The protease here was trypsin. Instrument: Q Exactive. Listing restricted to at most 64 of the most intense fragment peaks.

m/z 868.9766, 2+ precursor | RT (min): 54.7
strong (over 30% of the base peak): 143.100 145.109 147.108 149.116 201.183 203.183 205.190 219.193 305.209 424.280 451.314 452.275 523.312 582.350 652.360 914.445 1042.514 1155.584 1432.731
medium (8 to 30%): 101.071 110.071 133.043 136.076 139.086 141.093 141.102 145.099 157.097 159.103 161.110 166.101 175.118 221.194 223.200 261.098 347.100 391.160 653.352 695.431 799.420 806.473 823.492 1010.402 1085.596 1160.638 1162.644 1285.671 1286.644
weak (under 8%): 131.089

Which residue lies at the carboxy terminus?
Lysine (K).

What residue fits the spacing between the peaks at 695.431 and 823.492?
Observed difference: 128.061. Matching residue: glutamine (Q). Residue mass: 128.059.

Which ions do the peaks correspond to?
y1: 451.314
y2: 582.350
y3: 695.431
y4: 823.492
y6: 1085.596
y8: 1285.671
b1: 452.275
b2: 523.312
b3: 652.360
b4: 799.420
b5: 914.445
b6: 1042.514
b7: 1155.584
b8: 1286.644
y4-NH3: 806.473
a1: 424.280
imm(Q): 101.071
whole tag: 305.209

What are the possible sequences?
(+304.21)-FAEFDQIMK(+304.21)
Certainty: confident, 99%

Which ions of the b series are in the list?
b1, b2, b3, b4, b5, b6, b7 and b8.

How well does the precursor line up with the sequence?
Taking 868.9787 as the calculated m/z, the error equals -2.4 ppm.